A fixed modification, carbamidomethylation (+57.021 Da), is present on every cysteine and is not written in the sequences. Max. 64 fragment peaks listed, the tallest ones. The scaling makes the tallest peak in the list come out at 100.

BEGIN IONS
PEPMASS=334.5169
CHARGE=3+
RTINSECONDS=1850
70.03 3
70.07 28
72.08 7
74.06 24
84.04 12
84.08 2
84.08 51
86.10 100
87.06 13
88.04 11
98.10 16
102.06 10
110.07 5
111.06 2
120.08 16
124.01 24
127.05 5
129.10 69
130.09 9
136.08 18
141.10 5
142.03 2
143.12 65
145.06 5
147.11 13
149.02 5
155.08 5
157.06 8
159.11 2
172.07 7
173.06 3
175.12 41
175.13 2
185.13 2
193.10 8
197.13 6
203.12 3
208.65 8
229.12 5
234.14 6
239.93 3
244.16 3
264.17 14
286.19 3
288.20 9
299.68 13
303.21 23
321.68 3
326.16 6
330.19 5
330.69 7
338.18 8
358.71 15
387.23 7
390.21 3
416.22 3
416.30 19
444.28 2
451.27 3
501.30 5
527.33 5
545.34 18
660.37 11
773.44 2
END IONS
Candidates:
  NDLNELRK 0.98
Modified residues: none; Formula: C41H72N14O15; Mass error: -1.3 ppm; Share of listed intensity explained: 50%; Bonds covered: 5 of 7; From protein: Unconventional myosin-Vb (MYO5B, Q9ULV0); Protein positions: 1214-1221; Species: Homo sapiens; Observed mass: 1000.529 Da; Order taken from the database: N1-L3
Peak annotations: y1^2+ (74.06), immonium E-18 (84.04), immonium K-17 (84.08), immonium L/I (86.10), a1 (87.06), immonium D (88.04), immonium E (102.06), y1-18 (129.10), y1-17 (130.09), y1 (147.11), y3^2+ (208.65), y4-18^2+ (264.17), y2-17 (286.19), y2 (303.21), y5-17^2+ (321.68), y5^2+ (330.19), y3 (416.30), y4-18 (527.33), y4 (545.34)

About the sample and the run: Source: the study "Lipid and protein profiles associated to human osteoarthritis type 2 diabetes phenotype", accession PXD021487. Organism: Homo sapiens. The sample: material: cartilage tissue; clinical group: osteoarthritis; extract: tryptic peptide digest. Enzyme used for proteolysis: trypsin. Tandem mass spectra were obtained on Q Exactive by means of HCD fragmentation.